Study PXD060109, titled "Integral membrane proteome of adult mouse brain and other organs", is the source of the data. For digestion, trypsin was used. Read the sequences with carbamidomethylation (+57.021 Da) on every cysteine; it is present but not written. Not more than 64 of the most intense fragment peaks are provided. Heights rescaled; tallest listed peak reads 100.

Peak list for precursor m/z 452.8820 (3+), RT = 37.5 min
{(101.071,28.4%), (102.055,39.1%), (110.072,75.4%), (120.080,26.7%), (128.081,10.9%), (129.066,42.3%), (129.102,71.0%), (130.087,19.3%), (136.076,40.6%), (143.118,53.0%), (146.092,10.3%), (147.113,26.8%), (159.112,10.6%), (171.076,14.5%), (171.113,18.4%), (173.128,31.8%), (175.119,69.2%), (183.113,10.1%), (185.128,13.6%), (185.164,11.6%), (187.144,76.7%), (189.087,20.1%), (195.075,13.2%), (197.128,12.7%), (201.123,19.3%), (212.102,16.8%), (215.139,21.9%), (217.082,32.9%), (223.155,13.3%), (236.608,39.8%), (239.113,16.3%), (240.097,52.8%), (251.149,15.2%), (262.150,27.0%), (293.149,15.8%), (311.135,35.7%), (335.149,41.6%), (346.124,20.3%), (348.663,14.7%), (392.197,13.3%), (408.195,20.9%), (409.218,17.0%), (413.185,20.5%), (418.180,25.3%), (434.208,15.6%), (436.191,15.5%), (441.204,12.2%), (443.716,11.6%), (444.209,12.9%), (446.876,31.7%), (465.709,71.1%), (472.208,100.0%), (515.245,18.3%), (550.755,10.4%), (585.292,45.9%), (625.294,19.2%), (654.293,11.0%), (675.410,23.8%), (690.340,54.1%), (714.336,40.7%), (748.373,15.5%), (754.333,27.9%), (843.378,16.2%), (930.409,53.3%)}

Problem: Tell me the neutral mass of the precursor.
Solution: Applying (m/z − 1.00728) × 3 yields 1355.624 Da.

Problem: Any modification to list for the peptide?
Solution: Modifications to report: none.

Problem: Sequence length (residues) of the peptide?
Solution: The peptide is 11 residues long.

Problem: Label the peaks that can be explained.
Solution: 101.071 (a1+) | 102.055 (immonium E) | 110.072 (immonium H) | 143.118 (internal AV-CO) | 171.113 (internal AV) | 175.119 (y1+) | 189.087 (internal SE-CO) | 217.082 (internal SE) | 223.155 (internal IH-CO) | 236.608 (y3++) | 239.113 (b2-H2O+) | 240.097 (b2-NH3+) | 251.149 (internal IH) | 293.149 (y4++) | 311.135 (b3-NH3+) | 335.149 (y2+) | 346.124 (internal SEE) | 348.663 (y5-H2O++) | 409.218 (b4-H2O+) | 413.185 (y6-H2O++) | 446.876 (parent-H2O+++) | 465.709 (y7++) | 472.208 (y3+) | 515.245 (y8++) | 585.292 (y4+) | 625.294 (b6-H2O+) | 714.336 (y5+) | 754.333 (b7-H2O+) | 843.378 (y6+) | 930.409 (y7+)

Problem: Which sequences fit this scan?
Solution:
1) QQAVSEEIHCR: 0.99

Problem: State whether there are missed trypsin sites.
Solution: Missed cleavages: none.